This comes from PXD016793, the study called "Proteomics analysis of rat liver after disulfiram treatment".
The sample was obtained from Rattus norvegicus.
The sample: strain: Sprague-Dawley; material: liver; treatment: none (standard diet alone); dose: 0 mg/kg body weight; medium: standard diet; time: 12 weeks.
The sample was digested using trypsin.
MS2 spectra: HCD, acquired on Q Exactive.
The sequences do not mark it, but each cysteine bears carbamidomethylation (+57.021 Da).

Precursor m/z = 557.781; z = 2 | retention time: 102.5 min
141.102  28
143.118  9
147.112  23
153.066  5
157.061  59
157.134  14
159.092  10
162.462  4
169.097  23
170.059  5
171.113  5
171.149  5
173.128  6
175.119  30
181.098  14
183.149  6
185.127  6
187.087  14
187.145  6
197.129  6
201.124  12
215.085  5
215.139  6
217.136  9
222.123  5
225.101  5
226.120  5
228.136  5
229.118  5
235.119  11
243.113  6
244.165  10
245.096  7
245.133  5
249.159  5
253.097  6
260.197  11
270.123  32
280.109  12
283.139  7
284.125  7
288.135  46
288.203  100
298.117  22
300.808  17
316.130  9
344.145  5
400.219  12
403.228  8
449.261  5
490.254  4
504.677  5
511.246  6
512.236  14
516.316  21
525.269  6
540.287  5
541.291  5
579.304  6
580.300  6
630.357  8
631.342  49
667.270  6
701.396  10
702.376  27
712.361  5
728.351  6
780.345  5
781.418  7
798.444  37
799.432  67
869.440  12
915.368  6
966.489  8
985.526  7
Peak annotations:
175.119	y1
288.203	y2
403.228	y3
516.316	y4
631.342	y5
702.376	y6
799.432	y7
400.219	y7^2+
316.130	b2
781.418	y7-18
298.117	b2-18
288.135	a2
141.102	internal PA-28
169.097	internal PA
201.124	internal N[Deamidated]L-28
229.118	internal N[Deamidated]L
284.125	internal PAN[Deamidated]
344.145	internal N[Deamidated]LD
512.236	internal PAN[Deamidated]LD
159.092	immonium W
Leading candidate: EWPAN[Deamidated]LDLR
How sure: 0.99
Molecular formula: C50H75N13O16
Monoisotopic mass: 1113.5455 Da
Matched intensity: 49%
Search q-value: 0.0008
Taxon: Rattus norvegicus
Measured neutral mass: 1113.547 Da